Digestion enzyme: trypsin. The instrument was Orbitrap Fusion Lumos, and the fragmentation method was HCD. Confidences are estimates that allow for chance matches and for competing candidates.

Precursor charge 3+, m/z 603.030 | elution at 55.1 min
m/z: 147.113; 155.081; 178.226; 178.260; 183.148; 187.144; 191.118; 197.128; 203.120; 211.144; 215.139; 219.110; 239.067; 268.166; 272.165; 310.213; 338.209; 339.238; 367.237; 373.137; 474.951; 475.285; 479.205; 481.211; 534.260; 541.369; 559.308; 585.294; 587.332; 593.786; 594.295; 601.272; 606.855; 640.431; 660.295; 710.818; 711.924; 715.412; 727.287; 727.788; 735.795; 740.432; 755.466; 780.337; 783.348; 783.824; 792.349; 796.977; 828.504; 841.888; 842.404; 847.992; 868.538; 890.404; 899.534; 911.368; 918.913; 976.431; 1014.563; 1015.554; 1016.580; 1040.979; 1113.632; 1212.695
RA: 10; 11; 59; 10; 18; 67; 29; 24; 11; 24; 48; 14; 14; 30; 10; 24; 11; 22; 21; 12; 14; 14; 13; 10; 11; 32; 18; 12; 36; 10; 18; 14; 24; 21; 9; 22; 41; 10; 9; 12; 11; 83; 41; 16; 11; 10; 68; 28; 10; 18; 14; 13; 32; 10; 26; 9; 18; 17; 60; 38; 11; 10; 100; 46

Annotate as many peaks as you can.
y1	147.11
y5	559.31
y6	715.41
y7	828.50
y8	899.53
y9	1014.56
y10	1113.63
y11	1212.70
y11^2	606.86
y13^2	711.92
y14^2	740.43
y15^2	796.98
b2	215.14
b2-18	197.13
b3-18	310.21
b4-18	367.24
a2	187.14
int(GP)	155.08
int(PL-28)	183.15
int(PL)	211.14
int(IGP)	268.17

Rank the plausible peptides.
ITIGPLVVDALRPVTDK
Conf.: secure, 99%